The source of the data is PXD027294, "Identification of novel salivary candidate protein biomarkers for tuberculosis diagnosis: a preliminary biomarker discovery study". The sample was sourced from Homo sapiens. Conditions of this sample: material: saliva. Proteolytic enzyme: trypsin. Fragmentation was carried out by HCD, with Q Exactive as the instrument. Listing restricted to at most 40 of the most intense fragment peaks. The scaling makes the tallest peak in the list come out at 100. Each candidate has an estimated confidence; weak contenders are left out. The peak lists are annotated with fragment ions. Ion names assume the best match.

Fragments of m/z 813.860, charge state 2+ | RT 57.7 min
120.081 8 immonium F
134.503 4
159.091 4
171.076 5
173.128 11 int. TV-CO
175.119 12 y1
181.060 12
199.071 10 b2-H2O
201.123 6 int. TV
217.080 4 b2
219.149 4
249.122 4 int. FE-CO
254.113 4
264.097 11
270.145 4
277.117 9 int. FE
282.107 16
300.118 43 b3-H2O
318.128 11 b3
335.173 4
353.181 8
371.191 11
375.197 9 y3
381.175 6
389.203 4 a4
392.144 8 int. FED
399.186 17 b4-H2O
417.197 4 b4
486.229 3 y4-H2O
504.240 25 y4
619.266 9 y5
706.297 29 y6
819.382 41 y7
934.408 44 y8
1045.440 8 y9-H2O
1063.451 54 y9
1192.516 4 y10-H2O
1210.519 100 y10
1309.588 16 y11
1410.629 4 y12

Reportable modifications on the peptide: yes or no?
None to report.

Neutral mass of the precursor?
1625.705 Da, found by subtracting 1.00728 from the m/z and multiplying the difference by 2.

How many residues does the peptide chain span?
The peptide is 14 residues long.

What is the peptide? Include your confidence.
ESTVFEDLSDEAER
Certainty: secure

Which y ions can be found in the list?
y1, y3, y4, y5, y6, y7, y8, y9, y10, y11 and y12.

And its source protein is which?
Lactotransferrin (LTF, P02788), residues 230 to 243.

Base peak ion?
For m/z 1210.519, the assignment is y10: the last 10 residues (FEDLSDEAER), charge 1+.